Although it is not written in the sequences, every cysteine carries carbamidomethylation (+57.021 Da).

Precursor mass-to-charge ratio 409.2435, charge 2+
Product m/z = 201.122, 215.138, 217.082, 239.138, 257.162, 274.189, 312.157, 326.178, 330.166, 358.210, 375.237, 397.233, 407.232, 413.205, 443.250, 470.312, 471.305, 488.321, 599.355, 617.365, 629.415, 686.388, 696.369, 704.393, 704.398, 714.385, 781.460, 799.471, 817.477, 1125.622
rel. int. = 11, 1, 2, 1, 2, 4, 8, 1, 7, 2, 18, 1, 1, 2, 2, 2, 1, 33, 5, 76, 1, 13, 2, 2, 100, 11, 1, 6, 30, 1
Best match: LSELTVR
P(correct): 0.99
Mods: none
Formula: C35H64N10O12
Calculated mass: 816.4705 Da
Precursor mass error: +2.4 ppm
Intensity explained: 63%
Backbone bonds with an ion: 5 of 6
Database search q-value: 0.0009
Neutral mass: 816.472 Da
Order not fixed by the main ion series: V6-R7
Interpreted peaks:
617.365 y5
488.321 y4
817.477 precursor
375.237 y3
686.388 y6-H2O
201.122 b2
312.157 b3-H2O
330.166 b3
599.355 y5-H2O
274.189 y2
217.082 internal-SE
257.162 y2-NH3
358.210 y3-NH3
704.393 y6
443.250 b4
470.312 y4-H2O
215.138 internal-LT

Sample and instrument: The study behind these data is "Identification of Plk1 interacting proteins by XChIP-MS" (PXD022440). The material is from Xenopus laevis. Sample details: material: chromatin immunoprecipitate from sperm nuclei replicated in egg extract; extract: formaldehyde cross-linked chromatin immunoprecipitation, in-gel tryptic digest. Cleavage enzyme: trypsin. Instrument: TripleTOF 4600.